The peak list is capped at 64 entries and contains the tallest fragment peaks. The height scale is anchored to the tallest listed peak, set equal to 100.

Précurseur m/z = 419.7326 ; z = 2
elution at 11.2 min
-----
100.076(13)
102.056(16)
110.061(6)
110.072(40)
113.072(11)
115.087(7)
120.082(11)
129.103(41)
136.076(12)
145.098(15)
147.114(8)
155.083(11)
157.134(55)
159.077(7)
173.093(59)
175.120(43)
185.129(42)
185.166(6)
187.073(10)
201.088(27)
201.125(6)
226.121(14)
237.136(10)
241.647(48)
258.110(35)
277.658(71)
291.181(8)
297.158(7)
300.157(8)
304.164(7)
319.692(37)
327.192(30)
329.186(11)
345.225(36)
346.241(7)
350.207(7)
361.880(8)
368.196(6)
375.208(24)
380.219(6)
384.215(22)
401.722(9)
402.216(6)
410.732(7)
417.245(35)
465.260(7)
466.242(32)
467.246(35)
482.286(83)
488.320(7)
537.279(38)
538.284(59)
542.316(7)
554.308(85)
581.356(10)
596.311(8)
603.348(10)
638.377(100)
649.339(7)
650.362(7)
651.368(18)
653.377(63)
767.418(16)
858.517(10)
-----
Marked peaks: y(1) (175.120), y(3) (345.225), y(4) (482.286), y(4)^2 (241.647), y(5) (581.356), y(5)^2 (291.181), y(6) (638.377), y(6)^2 (319.692), y(7) (767.418), y(7)^2 (384.215), b(2) (201.088), b(3) (258.110), y(4)-17 (465.260), y(7)-18^2 (375.208), a(2) (173.093), precursor-18^2 (410.732), imm. E (102.056), imm. H (110.072)
Proposed sequence: AEGVHGLR (secure)
PTMs: none | Elemental formula: C35H59N13O11 | Theoretical neutral mass: 837.4457 Da | Matched intensity: 41% | Backbone bonds with an ion: 6 of 7 | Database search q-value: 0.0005 | Peptide ends: one end was not made by the enzyme | Stretches of unproven order: G6-L7

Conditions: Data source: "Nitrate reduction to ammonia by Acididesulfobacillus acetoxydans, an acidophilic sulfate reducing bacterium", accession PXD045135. The biological source of the sample is Acididesulfobacillus acetoxydans. Conditions of this sample: strain: DSM 29876; material: cells; medium: anoxic basal medium with glycerol and yeast extract; time: mid-exponential phase; treatment: sulfate as electron acceptor (20 mM sulfate). Digestion: trypsin. The measurements used Orbitrap Exploris 480 as the mass spectrometer and HCD for fragmentation.